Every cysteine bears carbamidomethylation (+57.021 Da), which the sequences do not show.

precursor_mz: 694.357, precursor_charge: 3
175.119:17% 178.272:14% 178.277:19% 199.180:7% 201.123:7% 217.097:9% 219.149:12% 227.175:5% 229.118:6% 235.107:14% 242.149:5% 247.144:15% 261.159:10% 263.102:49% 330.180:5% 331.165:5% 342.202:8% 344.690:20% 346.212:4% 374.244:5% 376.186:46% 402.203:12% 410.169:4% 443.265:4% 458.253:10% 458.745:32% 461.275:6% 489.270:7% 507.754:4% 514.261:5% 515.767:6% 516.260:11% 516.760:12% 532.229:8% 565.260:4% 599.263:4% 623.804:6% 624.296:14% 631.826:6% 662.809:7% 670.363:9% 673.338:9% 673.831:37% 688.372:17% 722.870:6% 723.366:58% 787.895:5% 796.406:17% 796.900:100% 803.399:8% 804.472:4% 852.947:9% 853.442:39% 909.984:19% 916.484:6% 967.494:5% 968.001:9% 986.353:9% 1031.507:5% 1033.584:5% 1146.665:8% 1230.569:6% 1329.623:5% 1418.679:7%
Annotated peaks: 175.119 y1, 688.372 y5, 344.690 y5^2+, 803.399 y6, 402.203 y6^2+, 916.484 y7, 458.745 y7^2+, 1031.507 y8, 516.260 y8^2+, 624.296 y10^2+, 673.831 y11^2+, 723.366 y12^2+, 796.900 y13^2+, 853.442 y14^2+, 909.984 y15^2+, 967.494 y16^2+, 263.102 b2, 376.186 b3, 489.270 b4, 670.363 y5-H2O, 565.260 y9-NH3^2+, 1230.569 y10-NH3, 1329.623 y11-NH3, 787.895 y13-H2O^2+, 235.107 a2, 461.275 a4, 199.180 internal LL-CO, 201.123 internal VT, 219.149 internal FV-CO, 227.175 internal LL, 229.118 internal DL, 247.144 internal FV, 261.159 internal LF, 342.202 internal DLL, 346.212 internal FVV, 374.244 internal LLF, 514.261 internal N(deam)EIR, 516.760 y8^2+ isotope, 968.001 y16^2+ isotope
Candidates:
1. FDLLFVVTDDIN(deam)EIRDR | very high
Modified residues: deamidation on N12
Formula: C93H145N23O31
Matched intensity: 77%
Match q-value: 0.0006
Source protein: DNA replication licensing factor MCM3 (MCM3, P24279)
Organism: Saccharomyces cerevisiae
Observed mass: 2080.049 Da
Order taken from the database: T8-D9, E13-D16

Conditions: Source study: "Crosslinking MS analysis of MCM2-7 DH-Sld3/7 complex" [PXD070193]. Species of origin: Saccharomyces cerevisiae. Crosslinking mass spectrometry was used to check the 3D organisation of the phosphorylated MCM2-7 double hexamer bound to Sld3-Sld7, especially the flexible Sld3/7 regions, in support of cryo-EM models. A single BS3-crosslinked preparation was digested and fractionated by size exclusion chromatography, and each fraction was analysed by LC-MS/MS, with some fractions injected twice. Conditions of this sample: run type: fraction series; material: purified MCM2-7 double hexamer-Sld3/Sld7 protein complex; treatment: BS3 crosslinking; dose: 5 mM BS3; extract: tryptic peptides, size exclusion enriched crosslinked peptides; fraction: SEC fraction 10. Protein cleavage by trypsin. The mass spectrometer used for acquisition was Orbitrap Fusion Lumos.